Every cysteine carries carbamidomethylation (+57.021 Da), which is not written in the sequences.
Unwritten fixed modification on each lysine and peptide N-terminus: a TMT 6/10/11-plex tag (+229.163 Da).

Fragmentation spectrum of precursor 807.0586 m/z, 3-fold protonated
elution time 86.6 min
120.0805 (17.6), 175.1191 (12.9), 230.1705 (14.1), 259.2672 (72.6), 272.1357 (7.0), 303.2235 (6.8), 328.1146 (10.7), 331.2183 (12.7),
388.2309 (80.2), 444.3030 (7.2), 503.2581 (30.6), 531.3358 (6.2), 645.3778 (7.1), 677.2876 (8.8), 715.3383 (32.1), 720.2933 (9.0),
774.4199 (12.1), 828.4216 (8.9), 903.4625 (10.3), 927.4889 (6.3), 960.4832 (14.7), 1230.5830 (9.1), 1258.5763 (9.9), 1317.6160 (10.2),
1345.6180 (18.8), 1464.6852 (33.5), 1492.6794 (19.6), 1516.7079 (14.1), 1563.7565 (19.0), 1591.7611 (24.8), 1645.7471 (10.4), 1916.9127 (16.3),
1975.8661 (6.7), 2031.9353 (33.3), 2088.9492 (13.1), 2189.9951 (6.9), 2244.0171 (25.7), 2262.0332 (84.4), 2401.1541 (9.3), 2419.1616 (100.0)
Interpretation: TLSNEEGFESFVIPDDVGGR with a sodium ion in place of a proton (+21.982 Da); the site is not settled
Match probability: 90%
Protein: Glucose-6-phosphate isomerase (pgi, P80860); Residues: 188-207; Taxon: Bacillus subtilis; Neutral mass: 2418.154 Da
Fragment assignments:
120.0805 (17.6) = immonium F, 175.1191 (12.9) = y1, 230.1705 (14.1) = cleaved tag, 259.2672 (72.6) = unknown, 272.1357 (7.0) = y3-17, 303.2235 (6.8) = a1, 328.1146 (10.7) = internal PDD, 331.2183 (12.7) = b1,
388.2309 (80.2) = y4, 444.3030 (7.2) = b2, 503.2581 (30.6) = y5, 531.3358 (6.2) = b3, 645.3778 (7.1) = b4, 677.2876 (8.8) = unknown, 715.3383 (32.1) = y7, 720.2933 (9.0) = unknown,
774.4199 (12.1) = b5, 828.4216 (8.9) = y8, 903.4625 (10.3) = b6, 927.4889 (6.3) = y9, 960.4832 (14.7) = b7, 1230.5830 (9.1) = a9, 1258.5763 (9.9) = b9, 1317.6160 (10.2) = a10,
1345.6180 (18.8) = b10, 1464.6852 (33.5) = a11, 1492.6794 (19.6) = b11, 1516.7079 (14.1) = y14, 1563.7565 (19.0) = a12, 1591.7611 (24.8) = b12, 1645.7471 (10.4) = y15, 1916.9127 (16.3) = b15,
1975.8661 (6.7) = y18, 2031.9353 (33.3) = b16, 2088.9492 (13.1) = y19, 2189.9951 (6.9) = unknown, 2244.0171 (25.7) = unknown, 2262.0332 (84.4) = unknown, 2401.1541 (9.3) = unknown, 2419.1616 (100.0) = p

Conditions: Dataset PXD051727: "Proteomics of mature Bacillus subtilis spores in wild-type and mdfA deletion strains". Biological source: Bacillus subtilis PY79. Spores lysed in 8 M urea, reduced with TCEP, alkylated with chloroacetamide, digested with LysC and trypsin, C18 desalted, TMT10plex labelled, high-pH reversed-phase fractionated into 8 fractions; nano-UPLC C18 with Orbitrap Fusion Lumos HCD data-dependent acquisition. Sample details: strain: PY79; material: mature spores; extract: high pH reversed-phase peptide fraction; fraction: 2. Proteins were proteolysed with trypsin.